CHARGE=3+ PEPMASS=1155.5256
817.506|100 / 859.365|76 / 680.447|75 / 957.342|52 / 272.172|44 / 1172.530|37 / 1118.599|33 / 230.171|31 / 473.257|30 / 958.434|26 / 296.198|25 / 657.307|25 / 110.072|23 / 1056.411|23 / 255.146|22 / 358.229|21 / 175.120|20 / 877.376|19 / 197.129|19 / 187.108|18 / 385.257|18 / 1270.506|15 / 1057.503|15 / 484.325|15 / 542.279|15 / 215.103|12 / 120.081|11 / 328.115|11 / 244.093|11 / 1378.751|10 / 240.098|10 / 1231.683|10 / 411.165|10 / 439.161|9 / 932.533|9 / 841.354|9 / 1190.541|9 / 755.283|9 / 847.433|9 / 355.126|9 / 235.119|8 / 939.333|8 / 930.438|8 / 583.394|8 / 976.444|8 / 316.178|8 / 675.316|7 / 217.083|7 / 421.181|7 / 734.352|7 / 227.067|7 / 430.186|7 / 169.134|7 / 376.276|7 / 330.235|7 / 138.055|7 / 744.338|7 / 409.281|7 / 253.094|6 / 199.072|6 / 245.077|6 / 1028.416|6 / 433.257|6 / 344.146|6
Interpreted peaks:
817.506  y_7
859.365  b_6-H3PO4
680.447  y_6
957.342  b_6
272.172  y_2
1172.530  b_9-H3PO4
1118.599  y_10
230.171  intact tag
473.257  b_2
958.434  b_7-H3PO4
296.198  PVV internal
657.307  b_4-H3PO4
110.072  imm(H)
1056.411  b_7
255.146  y_2-NH3
358.229  b_1
175.120  y_1
197.129  PV internal
187.108  DV-CO internal
385.257  y_3
1270.506  b_9
1057.503  b_8-H3PO4
484.325  y_4
542.279  b_3-H3PO4
215.103  DV internal
120.081  imm(F)
244.093  QD internal
1378.751  y_12
1231.683  y_11
439.161  GEDH internal
932.533  y_8
755.283  b_4
235.119  HP internal
939.333  b_6-H2O
583.394  y_5
217.083  DT internal
227.067  ED-H2O internal
169.134  PV-CO internal
330.235  a_1
744.338  b_5-H3PO4
409.281  PVVI internal
253.094  DH internal
199.072  DT-H2O internal
245.077  ED internal
1028.416  a_7
433.257  HPVV internal
344.146  DVE internal
Assignment: (+229.16)-QDS(+79.97)DSDVVDVEDTEQDFIGEDHPVVIPR 95%
Modified residues: a TMT 6/10/11-plex tag on the N-terminus and phosphorylation on S3
Formula: C141[13C]4H224N36[15N]O59P
Bonds covered: 17 of 27
From protein: Calmodulin-regulated spectrin-associated protein 1 (Camsap1, A2AHC3)
Residues: 732-759
Protein's organism: Mus musculus
Observed mass: 3463.555 Da

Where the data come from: Sampled organism(s): Mus musculus. Recorded for this sample: strain: C57BL/6J; material: pancreatic islets.